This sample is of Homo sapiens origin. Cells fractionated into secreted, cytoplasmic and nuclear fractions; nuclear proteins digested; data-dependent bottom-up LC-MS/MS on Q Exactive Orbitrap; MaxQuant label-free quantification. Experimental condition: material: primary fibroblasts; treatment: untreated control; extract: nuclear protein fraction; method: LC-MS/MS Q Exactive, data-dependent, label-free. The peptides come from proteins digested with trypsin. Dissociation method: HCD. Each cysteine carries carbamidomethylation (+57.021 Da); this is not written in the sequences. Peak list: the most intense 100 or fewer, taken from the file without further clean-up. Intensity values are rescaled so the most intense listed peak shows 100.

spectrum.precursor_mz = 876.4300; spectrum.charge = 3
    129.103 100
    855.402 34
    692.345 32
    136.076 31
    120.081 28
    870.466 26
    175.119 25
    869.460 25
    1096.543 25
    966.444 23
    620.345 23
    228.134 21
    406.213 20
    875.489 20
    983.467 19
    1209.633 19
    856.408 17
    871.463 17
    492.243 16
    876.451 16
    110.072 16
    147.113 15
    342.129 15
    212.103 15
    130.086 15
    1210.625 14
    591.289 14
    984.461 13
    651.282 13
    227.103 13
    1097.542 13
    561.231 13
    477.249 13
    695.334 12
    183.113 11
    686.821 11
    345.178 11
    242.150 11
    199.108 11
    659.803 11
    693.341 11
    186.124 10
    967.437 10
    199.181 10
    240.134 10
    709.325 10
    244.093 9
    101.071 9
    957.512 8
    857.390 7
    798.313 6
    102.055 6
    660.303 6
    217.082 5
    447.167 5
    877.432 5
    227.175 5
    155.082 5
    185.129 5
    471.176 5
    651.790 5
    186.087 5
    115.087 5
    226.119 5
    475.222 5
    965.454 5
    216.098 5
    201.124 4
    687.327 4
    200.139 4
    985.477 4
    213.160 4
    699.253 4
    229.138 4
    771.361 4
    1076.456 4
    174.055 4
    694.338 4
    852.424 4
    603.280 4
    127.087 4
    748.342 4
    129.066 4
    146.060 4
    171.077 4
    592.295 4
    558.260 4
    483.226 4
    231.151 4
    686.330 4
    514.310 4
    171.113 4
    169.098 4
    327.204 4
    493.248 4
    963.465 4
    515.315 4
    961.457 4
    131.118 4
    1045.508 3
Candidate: KTDFKPEDENNVLIQYTNACVK picked at isotope +1
P(correct): 90%
Modifications: only the fixed ones
Formula: C114H180N30O39S
Calculated monoisotopic mass: 2625.2745 Da
Explained intensity: 54%
Backbone bonds with an ion: 14 of 21
Protein: Exocyst complex component 5 (EXOC5, O00471)
Precursor neutral mass: 2626.268 Da (M+1 peak)
Stretches of unproven order: K1-D3, P6-D8, E9-N11, C20-V21
Peak identities:
- y1-H2O, 129.103
- y7, 855.402
- y6, 692.345
- immonium Y, 136.076
- immonium F, 120.081
- y9, 1096.543
- y8-NH3, 966.444
- b5, 620.345
- y3, 406.213
- y8, 983.467
- y10, 1209.633
- y7 13C, 856.408
- b4, 492.243
- y1, 147.113
- PED internal, 342.129
- y1-NH3, 130.086
- y10 13C, 1210.625
- y5, 591.289
- y8 13C, 984.461
- b11-NH3++, 651.282
- y9 13C, 1097.542
- y4, 477.249
- b3, 345.178
- b11++, 659.803
- b12++, 709.325
- immonium Q, 101.071
- immonium E, 102.055
- b11++ 13C, 660.303
- TNAC internal, 447.167
- PEDE internal, 471.176
- b4-NH3, 475.222
- y8-H2O, 965.454
- y5 13C, 592.295
- y8-H2O++, 483.226
- NVL internal, 327.204
- b4 13C, 493.248
- b8, 961.457